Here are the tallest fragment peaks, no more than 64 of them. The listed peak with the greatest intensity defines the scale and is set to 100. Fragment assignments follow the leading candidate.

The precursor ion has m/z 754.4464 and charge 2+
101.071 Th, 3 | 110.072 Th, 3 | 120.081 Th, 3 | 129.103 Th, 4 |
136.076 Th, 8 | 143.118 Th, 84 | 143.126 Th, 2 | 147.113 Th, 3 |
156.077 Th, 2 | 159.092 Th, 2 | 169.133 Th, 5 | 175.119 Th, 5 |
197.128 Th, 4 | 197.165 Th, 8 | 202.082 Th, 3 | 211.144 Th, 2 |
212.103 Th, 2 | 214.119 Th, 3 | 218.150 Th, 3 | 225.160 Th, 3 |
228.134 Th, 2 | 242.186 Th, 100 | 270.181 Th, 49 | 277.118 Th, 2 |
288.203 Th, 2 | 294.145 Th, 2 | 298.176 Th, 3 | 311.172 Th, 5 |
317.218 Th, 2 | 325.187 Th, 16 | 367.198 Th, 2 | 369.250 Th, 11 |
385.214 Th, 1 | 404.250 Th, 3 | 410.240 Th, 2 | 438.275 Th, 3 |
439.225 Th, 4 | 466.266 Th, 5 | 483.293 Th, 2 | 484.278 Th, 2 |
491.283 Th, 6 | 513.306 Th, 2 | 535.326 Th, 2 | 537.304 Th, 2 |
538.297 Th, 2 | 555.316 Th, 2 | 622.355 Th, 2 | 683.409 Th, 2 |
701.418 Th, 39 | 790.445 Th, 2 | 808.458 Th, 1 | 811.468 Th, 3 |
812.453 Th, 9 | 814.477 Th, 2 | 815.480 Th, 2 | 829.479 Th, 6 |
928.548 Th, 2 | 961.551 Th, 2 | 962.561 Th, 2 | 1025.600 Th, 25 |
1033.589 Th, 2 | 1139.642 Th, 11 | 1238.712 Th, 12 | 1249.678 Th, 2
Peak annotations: y1 +K = 147.113 | y2 +A = 218.150 | y3 +V = 317.218 | y4 +S = 404.250 | y5 +S = 491.283 | y7 +PL = 701.418 | y8 +Q = 829.479 | y9 +V = 928.548 | y10 +P = 1025.600 | y10^2 = 513.306 | y11 +N = 1139.642 | y12 +V = 1238.712 | b2 +[Carbamidomethyl]-LV = 270.181 | b3 +V = 369.250 | b4 +N = 483.293 | y1-18 = 129.103 | y7-18 = 683.409 | y8-18 = 811.468 | y8-17 = 812.453 | b4-17 = 466.266 | b7-17 = 790.445 | a1 = 143.118 | a2 = 242.186 | internal-PV-28 = 169.133 | internal-PV = 197.128 | internal-PL = 211.144 | internal-NP = 212.103 | internal-VN = 214.119 | internal-VQ = 228.134 | internal-PLS = 298.176 | internal-VNP = 311.172 | internal-PVQ = 325.187 | internal-VVNP = 410.240 | internal-PLSSV = 484.278 | internal-PVQPL = 535.326 | internal-PLSSVA = 555.316 | internal-PVQPLS = 622.355 | immonium Q = 101.071
Candidate sequences:
  [Carbamidomethyl]-LVVNPVQPLSSVAK (prob. 0.60)

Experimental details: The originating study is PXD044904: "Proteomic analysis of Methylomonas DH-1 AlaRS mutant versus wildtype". Source organism: Methylomonas sp. Cell lysate proteins (100 µg) in TEAB reduced with DTT, alkylated with IAA, trypsin-digested, desalted on Oasis HLB; nanoLC on PepMap C18 50 cm, 130 min gradient; Q Exactive Plus positive mode, data-dependent top 12. Digestion: trypsin. Acquisition: HCD on Q Exactive Plus.